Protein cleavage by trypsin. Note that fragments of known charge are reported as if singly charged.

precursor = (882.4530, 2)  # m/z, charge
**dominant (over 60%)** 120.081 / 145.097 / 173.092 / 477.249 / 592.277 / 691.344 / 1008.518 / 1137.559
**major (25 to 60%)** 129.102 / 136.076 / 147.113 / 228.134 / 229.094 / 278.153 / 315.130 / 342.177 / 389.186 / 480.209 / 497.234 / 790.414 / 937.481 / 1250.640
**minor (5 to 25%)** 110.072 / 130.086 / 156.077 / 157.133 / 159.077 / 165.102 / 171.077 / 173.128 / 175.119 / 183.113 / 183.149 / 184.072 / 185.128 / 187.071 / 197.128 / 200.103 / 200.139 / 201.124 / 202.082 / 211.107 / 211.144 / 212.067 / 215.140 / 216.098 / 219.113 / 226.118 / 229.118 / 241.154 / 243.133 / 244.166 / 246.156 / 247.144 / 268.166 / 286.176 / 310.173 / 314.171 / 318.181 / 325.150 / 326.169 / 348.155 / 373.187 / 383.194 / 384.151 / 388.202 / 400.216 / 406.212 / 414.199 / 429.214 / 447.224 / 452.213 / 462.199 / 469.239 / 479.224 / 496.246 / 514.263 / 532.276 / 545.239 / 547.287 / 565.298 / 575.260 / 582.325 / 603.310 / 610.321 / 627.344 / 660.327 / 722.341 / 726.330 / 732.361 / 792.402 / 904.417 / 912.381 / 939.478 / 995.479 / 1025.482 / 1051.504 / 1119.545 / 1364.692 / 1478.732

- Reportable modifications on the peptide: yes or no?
  Nope.

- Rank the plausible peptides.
  TALNNLEAFVVDAQMK
Estimated confidence: 99%

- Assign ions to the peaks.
  y1: 147.113
y2: 278.153
y3: 406.212
y4: 477.249
y5: 592.277
y6: 691.344
y7: 790.414
y8: 937.481
y8 2+: 469.239
y9: 1008.518
y10: 1137.559
y11: 1250.640
y12: 1364.692
y13: 1478.732
b2: 173.092
b3: 286.176
b4: 400.216
b5: 514.263
b6: 627.344
y1-H2O: 129.102
y1-NH3: 130.086
y3-H2O: 388.202
y3-NH3: 389.186
y10-H2O: 1119.545
b3-H2O: 268.166
b4-NH3: 383.194
b5-H2O: 496.246
b5-NH3: 497.234
b6-NH3: 610.321
a2: 145.097
AL-CO internal: 157.133
DA-CO internal: 159.077
AL internal: 185.128
DA internal: 187.071
AQ internal: 200.103
LN-CO internal: 200.139
LE-CO internal: 215.140
AF internal: 219.113
LN internal: 228.134
NN internal: 229.094
LE internal: 243.133
FV internal: 247.144
LEA internal: 314.171
DAQ internal: 315.130
AFV internal: 318.181
LNN internal: 342.177
EAF internal: 348.155
VDAQ internal: 414.199
EAFV internal: 447.224
F immonium: 120.081

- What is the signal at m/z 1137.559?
  At m/z 1137.559: y10, corresponding to the last 10 residues (EAFVVDAQMK), charge 1+.